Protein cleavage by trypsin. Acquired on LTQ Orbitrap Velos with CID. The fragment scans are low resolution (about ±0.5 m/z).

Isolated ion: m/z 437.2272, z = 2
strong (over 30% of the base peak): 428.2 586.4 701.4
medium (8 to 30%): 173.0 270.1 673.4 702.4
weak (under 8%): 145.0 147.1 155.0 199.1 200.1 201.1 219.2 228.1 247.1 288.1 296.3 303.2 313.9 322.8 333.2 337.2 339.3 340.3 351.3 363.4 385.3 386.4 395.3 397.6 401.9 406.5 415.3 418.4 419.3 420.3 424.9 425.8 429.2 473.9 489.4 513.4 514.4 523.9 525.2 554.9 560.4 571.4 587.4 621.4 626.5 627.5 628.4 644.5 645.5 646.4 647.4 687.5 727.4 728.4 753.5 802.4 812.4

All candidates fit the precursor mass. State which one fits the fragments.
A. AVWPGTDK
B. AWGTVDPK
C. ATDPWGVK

Best fit: C
Compare the matched b and y ions: 6 for A, 4 for B and 14 for C.

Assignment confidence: very high
Matched peaks: 303.2 y3, 586.4 y5, 701.4 y6, 351.3 y6(2+), 802.4 y7, 173.0 b2, 288.1 b3, 385.3 b4, 727.4 b7, 228.1 y2-18, 155.0 b2-18, 270.1 b3-18, 428.2 precursor-18(2+), 386.4 b4 isotope, 587.4 y5 isotope, 702.4 y6 isotope, 728.4 b7 isotope